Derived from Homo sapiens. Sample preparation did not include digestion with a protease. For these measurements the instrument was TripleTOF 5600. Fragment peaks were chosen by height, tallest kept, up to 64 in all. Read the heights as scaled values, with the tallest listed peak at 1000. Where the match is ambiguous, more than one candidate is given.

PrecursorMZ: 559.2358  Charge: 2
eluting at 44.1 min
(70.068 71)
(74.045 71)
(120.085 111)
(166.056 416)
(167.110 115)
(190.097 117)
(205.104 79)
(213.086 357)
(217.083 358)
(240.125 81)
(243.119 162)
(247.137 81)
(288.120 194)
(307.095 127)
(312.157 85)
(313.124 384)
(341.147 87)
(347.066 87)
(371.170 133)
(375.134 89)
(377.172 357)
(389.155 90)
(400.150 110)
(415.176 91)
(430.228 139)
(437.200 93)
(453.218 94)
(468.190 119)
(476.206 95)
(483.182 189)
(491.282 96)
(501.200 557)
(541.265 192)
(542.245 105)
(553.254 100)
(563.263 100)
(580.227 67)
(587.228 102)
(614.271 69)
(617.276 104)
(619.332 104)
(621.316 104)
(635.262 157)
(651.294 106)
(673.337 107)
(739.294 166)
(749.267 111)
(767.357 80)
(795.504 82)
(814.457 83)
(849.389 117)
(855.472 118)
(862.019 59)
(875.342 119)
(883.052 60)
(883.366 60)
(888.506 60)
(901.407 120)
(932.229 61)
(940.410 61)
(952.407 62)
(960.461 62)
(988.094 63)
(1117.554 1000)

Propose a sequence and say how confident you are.
SEAESITSFM[Oxidation]
Estimated probability: 0.99

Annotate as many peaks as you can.
y1 166.056
b2 217.083
b3 288.120
y2 313.124
y3 400.150
y4-CH4SO 437.200
y4-H2O 483.182
y4 501.200
y5 614.271
b6 617.276
y8-H2O 883.366
y8 901.407
b9 952.407

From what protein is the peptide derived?
Protein polybromo-1 (PBRM1, Q86U86), residues 371 to 380.

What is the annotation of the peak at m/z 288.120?
The ion b3 gives the peak at m/z 288.120; it corresponds to the first 3 residues (SEA), charge 1+.

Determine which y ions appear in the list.
y1, y2, y3, y4, y5 and y8.

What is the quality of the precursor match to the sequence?
The error is -6.7 ppm relative to the theoretical m/z of 559.2395.